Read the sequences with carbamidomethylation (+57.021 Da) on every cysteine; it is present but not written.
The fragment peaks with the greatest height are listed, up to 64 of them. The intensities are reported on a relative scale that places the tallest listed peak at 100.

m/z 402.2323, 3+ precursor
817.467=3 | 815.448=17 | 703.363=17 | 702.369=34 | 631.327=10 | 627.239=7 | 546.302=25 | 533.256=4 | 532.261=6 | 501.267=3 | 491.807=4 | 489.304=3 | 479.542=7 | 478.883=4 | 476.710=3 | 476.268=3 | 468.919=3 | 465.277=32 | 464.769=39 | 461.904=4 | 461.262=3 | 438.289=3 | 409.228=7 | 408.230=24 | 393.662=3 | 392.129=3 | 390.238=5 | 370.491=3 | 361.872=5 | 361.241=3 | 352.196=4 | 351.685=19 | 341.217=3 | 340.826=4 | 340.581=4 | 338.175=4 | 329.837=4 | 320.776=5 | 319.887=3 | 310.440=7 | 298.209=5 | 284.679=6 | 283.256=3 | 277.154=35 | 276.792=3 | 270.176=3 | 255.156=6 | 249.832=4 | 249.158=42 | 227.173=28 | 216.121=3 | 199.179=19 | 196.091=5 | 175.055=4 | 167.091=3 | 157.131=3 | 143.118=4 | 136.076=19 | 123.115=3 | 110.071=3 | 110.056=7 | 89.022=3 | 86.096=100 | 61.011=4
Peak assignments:
m/z 86.096: immonium L/I
m/z 110.071: immonium H
m/z 136.076: immonium Y
m/z 199.179: internal LL-CO
m/z 227.173: internal LL
m/z 249.158: a2
m/z 277.154: b2
m/z 341.217: internal LAVG
m/z 351.685: y6++
m/z 390.238: b3
m/z 408.230: y7++
m/z 464.769: y8++
m/z 532.261: y4
m/z 546.302: y9++
m/z 631.327: y5
m/z 702.369: y6
m/z 815.448: y7
Match: LYLLAVGHYR (prob. 0.99)
Mods: none | Formula: C58H89N15O13 | Share of listed intensity explained: 65% | Bonds covered: 6 of 9 | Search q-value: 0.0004

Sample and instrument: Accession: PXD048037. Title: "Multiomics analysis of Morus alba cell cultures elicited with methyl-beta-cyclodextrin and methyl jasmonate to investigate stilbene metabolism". The sample was taken from Morus alba. The protease here was trypsin. Fragment spectra were generated by CID and measured on 6550 iFunnel Q-TOF LC/MS.